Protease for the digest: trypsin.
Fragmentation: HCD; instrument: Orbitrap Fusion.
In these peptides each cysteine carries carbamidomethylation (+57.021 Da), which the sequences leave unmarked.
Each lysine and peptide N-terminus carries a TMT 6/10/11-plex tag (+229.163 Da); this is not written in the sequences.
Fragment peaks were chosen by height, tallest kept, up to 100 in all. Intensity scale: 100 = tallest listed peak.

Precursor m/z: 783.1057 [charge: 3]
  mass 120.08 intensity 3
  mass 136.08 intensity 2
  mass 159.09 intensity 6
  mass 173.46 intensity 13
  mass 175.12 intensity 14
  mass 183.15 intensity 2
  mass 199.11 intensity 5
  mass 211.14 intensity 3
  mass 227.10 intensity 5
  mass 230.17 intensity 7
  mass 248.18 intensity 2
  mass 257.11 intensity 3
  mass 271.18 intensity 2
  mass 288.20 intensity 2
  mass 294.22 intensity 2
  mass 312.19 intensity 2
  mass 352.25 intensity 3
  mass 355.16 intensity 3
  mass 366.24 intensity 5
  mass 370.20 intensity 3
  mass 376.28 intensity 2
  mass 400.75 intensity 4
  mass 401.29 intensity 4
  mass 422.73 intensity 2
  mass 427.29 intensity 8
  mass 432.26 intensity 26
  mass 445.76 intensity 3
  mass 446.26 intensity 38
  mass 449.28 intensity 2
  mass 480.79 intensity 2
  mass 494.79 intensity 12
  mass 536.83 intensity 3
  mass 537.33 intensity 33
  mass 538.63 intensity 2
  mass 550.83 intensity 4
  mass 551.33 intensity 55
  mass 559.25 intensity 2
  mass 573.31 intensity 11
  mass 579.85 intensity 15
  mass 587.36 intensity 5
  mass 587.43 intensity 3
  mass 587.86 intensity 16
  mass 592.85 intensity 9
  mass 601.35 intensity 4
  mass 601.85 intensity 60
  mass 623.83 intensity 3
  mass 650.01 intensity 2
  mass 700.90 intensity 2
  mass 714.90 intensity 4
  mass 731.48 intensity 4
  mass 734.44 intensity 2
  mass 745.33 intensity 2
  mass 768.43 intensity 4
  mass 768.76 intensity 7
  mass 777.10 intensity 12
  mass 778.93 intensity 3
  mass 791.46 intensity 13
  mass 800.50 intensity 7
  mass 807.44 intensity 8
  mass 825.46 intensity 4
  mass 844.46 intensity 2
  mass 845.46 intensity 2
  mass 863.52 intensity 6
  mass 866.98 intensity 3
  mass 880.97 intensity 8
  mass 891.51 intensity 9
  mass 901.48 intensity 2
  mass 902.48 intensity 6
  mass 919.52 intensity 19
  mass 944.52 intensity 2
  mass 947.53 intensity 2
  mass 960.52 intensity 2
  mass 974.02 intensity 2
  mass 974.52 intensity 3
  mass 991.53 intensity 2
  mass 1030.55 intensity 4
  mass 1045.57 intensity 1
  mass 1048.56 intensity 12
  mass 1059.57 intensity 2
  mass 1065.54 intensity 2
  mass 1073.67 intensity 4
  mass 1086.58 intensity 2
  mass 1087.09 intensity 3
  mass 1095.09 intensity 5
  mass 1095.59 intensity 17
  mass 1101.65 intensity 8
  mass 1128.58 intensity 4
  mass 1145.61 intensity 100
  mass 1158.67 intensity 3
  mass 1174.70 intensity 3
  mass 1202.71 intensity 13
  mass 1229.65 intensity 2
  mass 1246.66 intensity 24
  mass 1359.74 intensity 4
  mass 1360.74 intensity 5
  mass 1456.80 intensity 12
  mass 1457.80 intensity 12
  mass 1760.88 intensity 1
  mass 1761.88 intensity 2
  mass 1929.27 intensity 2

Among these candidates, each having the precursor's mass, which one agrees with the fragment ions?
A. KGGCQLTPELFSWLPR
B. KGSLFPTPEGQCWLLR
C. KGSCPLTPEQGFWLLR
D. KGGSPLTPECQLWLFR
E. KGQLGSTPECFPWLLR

C

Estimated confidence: near certain, 99%
Peaks accounted for:
175.12  y1
288.20  y2
401.29  y3
587.36  y4
734.44  y5
791.46  y6
919.52  y7
1048.56  y8
1145.61  y9
573.31  y9++
1246.66  y10
623.83  y10++
1359.74  y11
1456.80  y12
1760.88  y15
587.43  b1
294.22  b1++
731.48  b3
366.24  b3++
891.51  b4
446.26  b4++
494.79  b5++
1101.65  b6
551.33  b6++
1202.71  b7
601.85  b7++
714.90  b9++
778.93  b10++
807.44  b11++
880.97  b12++
974.02  b13++
1030.55  b14++
1087.09  b15++
271.18  y2-NH3
902.48  y7-NH3
1128.58  y9-NH3
592.85  b7-H2O++
863.52  a4
1174.70  a7
777.10  p-H2O+++
183.15  internal PL-CO
199.11  internal TP
211.14  internal PL
227.10  internal PE
312.19  internal PLT
355.16  internal PEQ
559.25  internal PEQGF
745.33  internal PEQGFW
120.08  imm F
159.09  imm W
230.17  intact tag
974.52  b13++ 13C
1360.74  y11 13C
1457.80  y12 13C
1761.88  y15 13C